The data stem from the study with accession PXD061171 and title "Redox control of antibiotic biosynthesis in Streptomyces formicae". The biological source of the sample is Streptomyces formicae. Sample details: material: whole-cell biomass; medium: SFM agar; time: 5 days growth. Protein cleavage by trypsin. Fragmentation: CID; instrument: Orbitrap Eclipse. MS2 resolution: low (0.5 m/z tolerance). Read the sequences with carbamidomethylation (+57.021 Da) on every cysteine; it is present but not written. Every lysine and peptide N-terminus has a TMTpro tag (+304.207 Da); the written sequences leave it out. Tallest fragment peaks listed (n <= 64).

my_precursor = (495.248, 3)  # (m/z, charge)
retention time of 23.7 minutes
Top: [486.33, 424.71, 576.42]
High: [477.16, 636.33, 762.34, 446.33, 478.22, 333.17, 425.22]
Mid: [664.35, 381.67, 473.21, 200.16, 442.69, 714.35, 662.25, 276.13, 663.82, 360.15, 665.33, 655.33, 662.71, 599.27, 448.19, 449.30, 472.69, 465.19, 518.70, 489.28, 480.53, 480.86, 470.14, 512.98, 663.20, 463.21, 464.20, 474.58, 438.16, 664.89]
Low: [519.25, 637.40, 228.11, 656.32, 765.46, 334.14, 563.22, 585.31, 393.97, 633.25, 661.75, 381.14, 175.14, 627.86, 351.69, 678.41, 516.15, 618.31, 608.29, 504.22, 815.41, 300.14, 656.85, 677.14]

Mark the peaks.
175.14 y1 | 276.13 y2 | 333.17 y3 | 448.19 y4 | 563.22 y5 | 424.71 y7²⁺ | 636.33 b3 | 765.46 b4 | 518.70 b6²⁺ | 576.42 b7²⁺ | 655.33 b9²⁺ | 618.31 b3-H2O | 608.29 a3 | 360.15 y6²⁺ or y9³⁺ | 637.40 b3 isotope

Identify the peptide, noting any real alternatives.
TTEERDDGTR [99%]

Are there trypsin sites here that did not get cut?
No cut occurred after R5, so the count is 1.

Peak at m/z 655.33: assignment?
Peak at m/z 655.33, assigned b9²⁺: the first 9 residues (TTEERDDGT), charge 2+.

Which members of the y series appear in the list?
y1, y2, y3, y4, y5 and y7.